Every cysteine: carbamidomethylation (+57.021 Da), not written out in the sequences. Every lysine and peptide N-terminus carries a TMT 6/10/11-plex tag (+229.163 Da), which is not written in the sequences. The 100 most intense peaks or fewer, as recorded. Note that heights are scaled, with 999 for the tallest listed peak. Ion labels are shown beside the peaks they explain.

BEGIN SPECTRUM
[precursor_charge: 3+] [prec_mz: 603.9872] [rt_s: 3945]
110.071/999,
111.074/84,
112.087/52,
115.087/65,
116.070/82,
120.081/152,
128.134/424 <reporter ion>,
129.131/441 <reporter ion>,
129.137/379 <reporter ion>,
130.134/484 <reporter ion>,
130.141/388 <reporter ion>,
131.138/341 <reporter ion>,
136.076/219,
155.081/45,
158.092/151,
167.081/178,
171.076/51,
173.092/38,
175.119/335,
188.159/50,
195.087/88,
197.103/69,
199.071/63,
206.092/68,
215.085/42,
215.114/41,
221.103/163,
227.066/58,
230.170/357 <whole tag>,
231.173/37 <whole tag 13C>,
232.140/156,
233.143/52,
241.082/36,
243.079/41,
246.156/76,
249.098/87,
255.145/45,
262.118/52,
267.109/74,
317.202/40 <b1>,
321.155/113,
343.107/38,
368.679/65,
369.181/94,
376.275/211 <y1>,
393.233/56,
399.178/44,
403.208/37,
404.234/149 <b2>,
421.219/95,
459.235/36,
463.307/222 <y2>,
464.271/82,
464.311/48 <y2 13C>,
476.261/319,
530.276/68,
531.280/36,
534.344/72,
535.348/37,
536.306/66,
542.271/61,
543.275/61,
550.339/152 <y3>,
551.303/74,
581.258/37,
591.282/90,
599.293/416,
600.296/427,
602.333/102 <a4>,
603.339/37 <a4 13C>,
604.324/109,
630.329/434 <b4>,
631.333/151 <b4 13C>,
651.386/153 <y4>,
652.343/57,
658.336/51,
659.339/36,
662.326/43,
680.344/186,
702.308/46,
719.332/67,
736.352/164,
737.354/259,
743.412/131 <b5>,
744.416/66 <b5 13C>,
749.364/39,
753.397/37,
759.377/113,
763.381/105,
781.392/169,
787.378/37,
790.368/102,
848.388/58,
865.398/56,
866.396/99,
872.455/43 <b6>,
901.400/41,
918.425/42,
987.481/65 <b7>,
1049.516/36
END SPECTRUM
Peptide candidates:
  SSPELEDTATSSK - 0.99
Formula: C70[13C]8H130N16[15N]2O30
Calculated monoisotopic mass: 1808.9409 Da
Explained intensity: 38%
Bond coverage: 10 of 12
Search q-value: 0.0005
Protein's organism: Homo sapiens
Precursor neutral mass: 1808.940 Da
Stretches of unproven order: P3-E4, T8-A9

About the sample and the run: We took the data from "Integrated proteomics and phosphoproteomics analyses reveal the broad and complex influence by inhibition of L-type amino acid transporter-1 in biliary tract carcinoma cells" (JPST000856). The sample was obtained from Homo sapiens. The sample: strain: KKU-213; material: biliary tract cancer cells; extract: whole proteome. Cleaved with trypsin. Acquisition was done on Q Exactive.